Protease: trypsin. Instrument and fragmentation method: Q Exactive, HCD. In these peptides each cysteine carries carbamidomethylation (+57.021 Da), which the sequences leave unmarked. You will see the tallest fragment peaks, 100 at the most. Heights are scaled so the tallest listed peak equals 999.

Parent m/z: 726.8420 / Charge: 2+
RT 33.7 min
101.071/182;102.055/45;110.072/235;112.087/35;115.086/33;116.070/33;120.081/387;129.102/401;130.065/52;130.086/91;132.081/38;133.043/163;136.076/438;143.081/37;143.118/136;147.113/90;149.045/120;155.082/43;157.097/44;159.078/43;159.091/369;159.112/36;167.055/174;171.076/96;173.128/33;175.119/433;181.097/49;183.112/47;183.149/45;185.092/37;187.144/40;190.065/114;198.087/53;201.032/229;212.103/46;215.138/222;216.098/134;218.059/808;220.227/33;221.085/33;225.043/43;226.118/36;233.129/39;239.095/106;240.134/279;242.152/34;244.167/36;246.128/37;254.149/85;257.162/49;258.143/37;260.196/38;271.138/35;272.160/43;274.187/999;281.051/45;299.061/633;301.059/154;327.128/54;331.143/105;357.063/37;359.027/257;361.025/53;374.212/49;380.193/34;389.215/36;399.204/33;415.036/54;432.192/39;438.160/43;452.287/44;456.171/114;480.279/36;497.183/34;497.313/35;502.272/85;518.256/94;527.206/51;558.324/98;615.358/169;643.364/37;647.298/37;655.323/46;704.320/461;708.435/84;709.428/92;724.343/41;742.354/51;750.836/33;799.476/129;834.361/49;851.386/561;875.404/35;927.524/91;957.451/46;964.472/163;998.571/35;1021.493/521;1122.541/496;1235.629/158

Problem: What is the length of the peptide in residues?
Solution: 13 residues in total.

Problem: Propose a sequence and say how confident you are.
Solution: GCLTGLFGEEDVR
Estimated confidence: 99%

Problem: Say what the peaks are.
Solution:
  102.06 imm. E
  112.09 imm. R-NH3
  120.08 imm. F
  133.04 imm. C(cam)
  175.12 y1+
  187.14 internal LT-CO
  190.07 a2+
  215.14 internal LT
  218.06 b2+
  254.15 internal LTG-H2O
  257.16 y2-NH3+
  272.16 internal LTG
  274.19 y2+
  331.14 b3+
  389.22 y3+
  432.19 b4+
  518.26 y4+
  647.30 y5+
  704.32 y6+
  834.36 y7-NH3+
  851.39 y7+
  964.47 y8+
  1021.49 y9+
  1122.54 y10+
  1235.63 y11+